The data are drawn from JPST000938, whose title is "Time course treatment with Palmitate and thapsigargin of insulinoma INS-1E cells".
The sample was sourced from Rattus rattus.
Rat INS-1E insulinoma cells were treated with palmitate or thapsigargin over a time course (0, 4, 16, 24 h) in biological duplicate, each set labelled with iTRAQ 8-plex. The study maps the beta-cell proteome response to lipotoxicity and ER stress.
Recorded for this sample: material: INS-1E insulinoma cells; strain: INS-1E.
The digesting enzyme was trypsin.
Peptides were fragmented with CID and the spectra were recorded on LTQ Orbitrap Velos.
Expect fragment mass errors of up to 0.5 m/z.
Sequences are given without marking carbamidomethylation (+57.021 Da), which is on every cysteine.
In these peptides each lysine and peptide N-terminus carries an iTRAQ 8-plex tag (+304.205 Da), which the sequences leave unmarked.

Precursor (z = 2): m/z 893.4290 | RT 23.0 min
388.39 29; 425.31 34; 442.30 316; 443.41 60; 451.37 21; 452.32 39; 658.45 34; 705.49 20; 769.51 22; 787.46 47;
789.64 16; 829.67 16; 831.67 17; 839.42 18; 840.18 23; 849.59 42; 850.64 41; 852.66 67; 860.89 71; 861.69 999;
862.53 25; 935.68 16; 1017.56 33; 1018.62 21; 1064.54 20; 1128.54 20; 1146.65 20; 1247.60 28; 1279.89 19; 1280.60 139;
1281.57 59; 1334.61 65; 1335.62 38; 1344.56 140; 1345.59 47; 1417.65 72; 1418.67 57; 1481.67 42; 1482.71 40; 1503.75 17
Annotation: {"y4": 442.30, "y6 +TD": 658.45, "y7 +E": 787.46, "y9 +TE": 1017.56, "y11 +TE": 1247.60, "y12 +S": 1334.61, "b1 +M(ox)": 452.32, "b9": 1344.56, "y4-NH3": 425.31, "b11-NH3": 1481.67, "y4 isotope": 443.41, "y9 isotope": 1018.62, "y12 isotope": 1335.62, "b9 isotope": 1345.59, "b11-NH3 isotope": 1482.71}
Likeliest peptide: M(ox)STETEETDGPLR
Certainty: confident, 99%
PTMs: oxidation on M1; Chemical formula: C65[13C]7H120N19[15N]O30S; Share of listed intensity explained: 35%; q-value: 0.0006; Source protein: Ubiquitin carboxyl-terminal hydrolase 15 (Usp15, Q9R085); Position in protein: 591-603; Residues the ladder does not order: T3-E4, T5-E6, T8-D9, G10-R13